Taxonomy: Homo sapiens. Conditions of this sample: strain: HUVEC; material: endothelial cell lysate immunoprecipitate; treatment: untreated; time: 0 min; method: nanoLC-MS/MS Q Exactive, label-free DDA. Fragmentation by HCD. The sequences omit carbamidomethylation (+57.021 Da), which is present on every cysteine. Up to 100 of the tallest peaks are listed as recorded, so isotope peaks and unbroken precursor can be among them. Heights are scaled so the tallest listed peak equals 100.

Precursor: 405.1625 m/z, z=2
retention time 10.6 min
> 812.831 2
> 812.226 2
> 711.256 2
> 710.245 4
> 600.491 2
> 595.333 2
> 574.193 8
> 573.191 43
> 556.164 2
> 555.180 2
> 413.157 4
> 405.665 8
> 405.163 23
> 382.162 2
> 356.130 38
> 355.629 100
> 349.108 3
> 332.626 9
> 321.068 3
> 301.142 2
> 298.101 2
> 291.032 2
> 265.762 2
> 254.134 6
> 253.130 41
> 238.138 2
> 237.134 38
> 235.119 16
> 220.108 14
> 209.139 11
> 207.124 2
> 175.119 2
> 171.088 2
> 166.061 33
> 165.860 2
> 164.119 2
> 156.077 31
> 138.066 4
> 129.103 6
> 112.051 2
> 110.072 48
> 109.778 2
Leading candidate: VHCCPH
Probability: 0.99
PTMs: only the fixed ones; Error: -0.5 ppm; Cleavages seen: 5 of 5; Source protein: Progranulin (GRN, P28799); Protein positions: 162-167; Protein's organism: Homo sapiens; Order not fixed by the main ion series: none
Marked peaks:
156.077: y1 +H
253.130: y2 +P
413.157: y3 +C
573.191: y4 +C
710.245: y5 +H
355.629: y5^2
237.134: b2 +VH
138.066: y1-18
235.119: y2-18
555.180: y4-18
209.139: a2
405.163: p^2
321.068: internal CC
110.072: Imm-H
238.138: b2 isotope
254.134: y2 isotope
356.130: y5^2 isotope
405.665: p^2 isotope
574.193: y4 isotope